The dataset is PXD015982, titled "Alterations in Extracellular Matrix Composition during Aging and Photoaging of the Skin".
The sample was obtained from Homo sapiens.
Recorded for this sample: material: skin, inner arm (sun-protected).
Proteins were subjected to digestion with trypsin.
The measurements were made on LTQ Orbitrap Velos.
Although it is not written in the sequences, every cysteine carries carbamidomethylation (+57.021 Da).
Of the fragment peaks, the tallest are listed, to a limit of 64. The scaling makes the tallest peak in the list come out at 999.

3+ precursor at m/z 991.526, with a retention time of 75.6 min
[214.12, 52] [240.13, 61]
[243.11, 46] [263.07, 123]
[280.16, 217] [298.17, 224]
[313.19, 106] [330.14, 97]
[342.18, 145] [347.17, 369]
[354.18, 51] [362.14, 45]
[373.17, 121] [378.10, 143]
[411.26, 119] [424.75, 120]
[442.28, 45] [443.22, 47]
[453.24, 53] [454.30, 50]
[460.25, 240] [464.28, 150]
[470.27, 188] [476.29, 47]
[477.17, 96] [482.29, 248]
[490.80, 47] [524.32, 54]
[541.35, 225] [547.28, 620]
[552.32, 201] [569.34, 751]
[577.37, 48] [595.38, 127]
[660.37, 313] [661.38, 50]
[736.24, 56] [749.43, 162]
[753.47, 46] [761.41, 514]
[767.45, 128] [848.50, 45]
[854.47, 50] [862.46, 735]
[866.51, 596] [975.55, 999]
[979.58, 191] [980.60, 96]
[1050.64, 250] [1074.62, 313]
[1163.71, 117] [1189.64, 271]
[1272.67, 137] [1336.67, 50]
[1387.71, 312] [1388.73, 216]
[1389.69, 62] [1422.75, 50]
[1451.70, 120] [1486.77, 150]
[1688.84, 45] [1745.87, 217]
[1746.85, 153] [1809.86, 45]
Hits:
  KQNVVPTVLALGSDVDM[+15.9949]DVLTTLSLGDR, probability 0.99
Chemical formula: C127H218N34O45S; Protein's organism: Homo sapiens; Stretches of unproven order: K1-V4, P6-T7, G12-V15, G26-R28
Identified fragments: 214.12 (int(NV)); 240.13 (b2-NH3); 243.11 (int(QN)); 263.07 (int(DM[+15.9949])); 280.16 (int(VPT-H2O)); 298.17 (int(VPT)); 313.19 (int(NVV)); 330.14 (y3-NH3); 342.18 (int(QNV)); 347.17 (y3); 354.18 (b3-NH3); 362.14 (int(VDM[+15.9949])); 373.17 (int(LGSD)); 378.10 (int(DM[+15.9949]D)); 411.26 (int(PTVL)); 424.75 (b8-H2O^2); 442.28 (a4); 443.22 (y4-NH3); 453.24 (b4-NH3); 460.25 (y4); 470.27 (b4); 477.17 (int(DVDM[+15.9949])); 482.29 (int(PTVLA)); 541.35 (a5); 547.28 (y5); 552.32 (b5-NH3); 569.34 (b5); 595.38 (int(PTVLAL)); 660.37 (y6); 749.43 (b7-H2O); 761.41 (y7); 767.45 (b7); 848.50 (b8-H2O); 862.46 (y8); 866.51 (b8); 975.55 (y9); 979.58 (b9); 1050.64 (b10); 1074.62 (y10); 1163.71 (b11); 1189.64 (y11); 1272.67 (y12-CH4SO); 1336.67 (y12); 1387.71 (y13-CH4SO); 1451.70 (y13); 1486.77 (y14-CH4SO); 1809.86 (y17)